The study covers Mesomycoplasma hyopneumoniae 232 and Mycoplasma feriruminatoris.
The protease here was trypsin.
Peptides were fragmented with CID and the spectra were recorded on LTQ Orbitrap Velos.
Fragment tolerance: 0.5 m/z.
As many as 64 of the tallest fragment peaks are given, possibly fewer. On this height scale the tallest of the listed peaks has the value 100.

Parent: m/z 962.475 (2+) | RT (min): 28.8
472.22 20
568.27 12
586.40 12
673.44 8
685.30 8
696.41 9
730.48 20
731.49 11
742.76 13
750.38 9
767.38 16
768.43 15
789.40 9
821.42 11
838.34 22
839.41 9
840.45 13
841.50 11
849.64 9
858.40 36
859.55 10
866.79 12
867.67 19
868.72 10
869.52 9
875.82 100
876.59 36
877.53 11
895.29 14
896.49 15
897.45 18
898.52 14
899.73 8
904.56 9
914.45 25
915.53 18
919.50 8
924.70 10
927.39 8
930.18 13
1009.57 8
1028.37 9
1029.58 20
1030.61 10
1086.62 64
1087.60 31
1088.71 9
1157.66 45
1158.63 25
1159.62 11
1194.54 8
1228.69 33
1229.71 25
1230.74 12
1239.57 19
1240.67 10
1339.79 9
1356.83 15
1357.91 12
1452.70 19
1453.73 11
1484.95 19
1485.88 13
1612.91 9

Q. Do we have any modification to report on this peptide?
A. The answer is no.

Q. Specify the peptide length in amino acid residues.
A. 19 residues long.

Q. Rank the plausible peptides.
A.
  SSHQQQAAGGNQGSGLIQR (almost certain, 98%)

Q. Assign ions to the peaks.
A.
mz,ion
568.27,b5
586.40,y5
673.44,y6
696.41,b6
730.48,y7
731.49,y7 isotope
750.38,b7-17
767.38,b7
821.42,b8-17
838.34,b8
839.41,b8 isotope
858.40,y8
859.55,y8 isotope
875.82,y17^2+ or b18^2+
1029.58,y10
1030.61,y10 isotope
1086.62,y11
1087.60,y11 isotope
1157.66,y12
1158.63,y12 isotope
1194.54,b12
1228.69,y13
1229.71,y13 isotope
1356.83,y14
1357.91,y14 isotope
1484.95,y15
1485.88,y15 isotope
1612.91,y16

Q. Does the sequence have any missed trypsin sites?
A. None present.

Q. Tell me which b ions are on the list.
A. b5, b6, b7, b8 and b12.

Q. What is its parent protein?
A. Uncharacterized protein (mhp493, Q600G2, Mesomycoplasma hyopneumoniae), residues 1378 to 1396.